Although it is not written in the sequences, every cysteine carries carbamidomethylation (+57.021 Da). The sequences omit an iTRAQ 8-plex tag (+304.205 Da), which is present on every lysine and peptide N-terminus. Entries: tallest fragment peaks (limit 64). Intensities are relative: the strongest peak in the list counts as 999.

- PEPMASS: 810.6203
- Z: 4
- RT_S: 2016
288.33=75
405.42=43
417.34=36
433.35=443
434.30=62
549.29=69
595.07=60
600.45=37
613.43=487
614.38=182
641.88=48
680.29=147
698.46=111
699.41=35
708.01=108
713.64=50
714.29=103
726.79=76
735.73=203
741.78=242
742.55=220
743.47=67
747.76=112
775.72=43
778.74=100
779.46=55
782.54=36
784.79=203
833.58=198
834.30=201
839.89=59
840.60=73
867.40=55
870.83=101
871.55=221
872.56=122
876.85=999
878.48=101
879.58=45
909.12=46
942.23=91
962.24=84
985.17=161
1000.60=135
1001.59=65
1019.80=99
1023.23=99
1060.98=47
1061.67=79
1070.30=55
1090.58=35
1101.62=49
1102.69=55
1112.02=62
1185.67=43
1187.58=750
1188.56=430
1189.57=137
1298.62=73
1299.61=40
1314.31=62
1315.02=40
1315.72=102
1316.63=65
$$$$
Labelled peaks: y2 = 288.33; y3 = 417.34; b7^2 = 600.45; y5 = 613.43; y5 isotope = 614.38; b14^3 = 680.29; y12-H2O^2 or b15-H2O^3 = 708.01; b16^3 = 747.76; b10^2 = 782.54; b18^3 = 833.58; y7 = 871.55; y7 isotope = 872.56; b19^3 = 876.85; b21^3 = 942.23; b13^2 = 962.24; b22^3 = 985.17; y8 = 1000.60; y8 isotope = 1001.59; b14^2 = 1019.80; y9 = 1101.62; b19^2 = 1314.31
Best candidate: SDRYHHVNSYDEDDTTEEEPVEIR (confidence 99%)
Mods: only the fixed ones
Theoretical neutral mass: 3238.4594 Da
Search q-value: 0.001
Precursor neutral mass: 3238.452 Da

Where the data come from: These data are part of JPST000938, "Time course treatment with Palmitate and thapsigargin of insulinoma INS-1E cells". Sample origin: Rattus rattus. The proteins had been digested by trypsin. MS/MS on LTQ Orbitrap Velos, fragmentation by CID. MS2 resolution: low (0.5 m/z tolerance).